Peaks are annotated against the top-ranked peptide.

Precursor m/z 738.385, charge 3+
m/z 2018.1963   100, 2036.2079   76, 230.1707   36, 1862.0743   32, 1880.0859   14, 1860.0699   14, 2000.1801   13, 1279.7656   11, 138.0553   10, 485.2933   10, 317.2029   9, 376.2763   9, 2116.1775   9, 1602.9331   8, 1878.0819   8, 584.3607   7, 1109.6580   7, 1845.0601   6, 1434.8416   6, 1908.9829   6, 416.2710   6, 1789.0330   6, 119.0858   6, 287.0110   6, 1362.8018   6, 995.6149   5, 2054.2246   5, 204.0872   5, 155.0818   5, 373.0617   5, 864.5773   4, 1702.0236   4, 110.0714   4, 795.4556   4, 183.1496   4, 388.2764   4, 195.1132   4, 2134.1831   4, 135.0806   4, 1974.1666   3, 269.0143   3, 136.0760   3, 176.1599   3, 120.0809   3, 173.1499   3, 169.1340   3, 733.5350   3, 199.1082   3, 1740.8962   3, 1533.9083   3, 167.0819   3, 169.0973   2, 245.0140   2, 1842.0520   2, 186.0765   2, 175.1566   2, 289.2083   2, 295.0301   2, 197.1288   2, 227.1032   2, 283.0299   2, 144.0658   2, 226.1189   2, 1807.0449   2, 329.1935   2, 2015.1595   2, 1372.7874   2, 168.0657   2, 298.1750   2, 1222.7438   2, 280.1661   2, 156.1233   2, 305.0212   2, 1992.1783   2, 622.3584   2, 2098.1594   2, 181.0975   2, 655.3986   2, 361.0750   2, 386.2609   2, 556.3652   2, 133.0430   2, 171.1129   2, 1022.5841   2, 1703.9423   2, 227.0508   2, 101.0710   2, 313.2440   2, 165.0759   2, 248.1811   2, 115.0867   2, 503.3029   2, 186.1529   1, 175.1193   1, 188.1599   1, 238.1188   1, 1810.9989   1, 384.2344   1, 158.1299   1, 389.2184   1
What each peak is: 230.1707 cleaved tag, 289.2083 a1, 317.2029 b1, 376.2763 y1, 388.2764 a2, 416.2710 b2, 485.2933 b3-98, 584.3607 b4-98, 655.3986 b5-98, 733.5350 y2, 864.5773 y3, 995.6149 y4, 1109.6580 y5, 1222.7438 y6, 1279.7656 y7, 1362.8018 y8-98
Peptide call: (tmt)-SVS(ph)VAT(ph)GLNMMK(tmt)K(tmt), probability 0.90
Cleavages seen: 9 of 12; Organism: Homo sapiens

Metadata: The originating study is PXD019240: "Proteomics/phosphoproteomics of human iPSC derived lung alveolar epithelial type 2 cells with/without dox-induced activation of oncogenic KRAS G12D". This sample is of Homo sapiens origin. The sample: strain: iPSC line with NKX2-1 GFP and SFTPC tdTomato reporters; material: iPSC-derived alveolar epithelial type 2 cells; genotype: doxycycline-inducible KRAS G12D in AAVS1; extract: phosphopeptide enrichment; tmt mix: doxycycline vs vehicle. Cleaved with trypsin. The mass spectrometer used for acquisition was Q Exactive HF-X. Fragments with a clear isotope pattern were recalculated as singly charged ions.